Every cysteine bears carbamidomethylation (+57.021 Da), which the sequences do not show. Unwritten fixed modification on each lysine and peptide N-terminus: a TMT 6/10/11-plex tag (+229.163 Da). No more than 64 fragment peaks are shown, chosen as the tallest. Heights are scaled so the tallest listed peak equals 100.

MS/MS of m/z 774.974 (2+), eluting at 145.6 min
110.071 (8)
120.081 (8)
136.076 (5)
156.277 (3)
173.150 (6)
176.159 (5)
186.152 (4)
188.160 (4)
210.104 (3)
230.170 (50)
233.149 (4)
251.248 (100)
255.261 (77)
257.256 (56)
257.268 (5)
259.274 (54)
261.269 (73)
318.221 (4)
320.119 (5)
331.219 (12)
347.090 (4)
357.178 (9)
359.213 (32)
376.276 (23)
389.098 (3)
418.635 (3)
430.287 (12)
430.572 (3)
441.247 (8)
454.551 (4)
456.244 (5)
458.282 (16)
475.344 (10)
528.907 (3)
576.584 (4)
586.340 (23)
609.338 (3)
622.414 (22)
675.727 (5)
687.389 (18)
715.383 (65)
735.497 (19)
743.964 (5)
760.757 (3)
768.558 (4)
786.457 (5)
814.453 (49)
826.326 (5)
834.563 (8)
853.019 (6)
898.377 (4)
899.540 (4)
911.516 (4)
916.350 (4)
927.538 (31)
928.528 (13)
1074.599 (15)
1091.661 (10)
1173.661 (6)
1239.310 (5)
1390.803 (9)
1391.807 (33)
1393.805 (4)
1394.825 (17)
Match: EVQEVLFVK (0.99)
Mods: only the fixed ones
Molecular formula: C67[13C]8H123N13[15N]2O19
Intensity explained: 44%
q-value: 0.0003
Source protein: LTD domain-containing protein (MGAL_10B025541, A0A8B6BUK4)
Species: Mytilus galloprovincialis
Peak annotations: {"b4": 715.383, "intact tag": 230.170, "b5": 814.453, "b1": 359.213, "b6": 927.538, "b3": 586.340, "y1": 376.276, "y3": 622.414, "y4": 735.497, "a4": 687.389, "b2": 458.282, "b7": 1074.599, "a1": 331.219, "a2": 430.287, "y2": 475.344, "y7": 1091.661, "int VQE": 357.178, "imm(F)": 120.081, "y5": 834.563, "b8": 1173.661, "int VQEV": 456.244, "a5": 786.457, "a6": 899.540}

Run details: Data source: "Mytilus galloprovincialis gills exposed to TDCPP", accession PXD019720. The sample was sourced from Mytilus galloprovincialis. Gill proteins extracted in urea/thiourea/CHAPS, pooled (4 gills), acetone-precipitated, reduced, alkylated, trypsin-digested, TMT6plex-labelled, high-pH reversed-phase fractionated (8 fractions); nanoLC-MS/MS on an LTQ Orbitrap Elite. Protease: trypsin. MS used: LTQ Orbitrap Elite.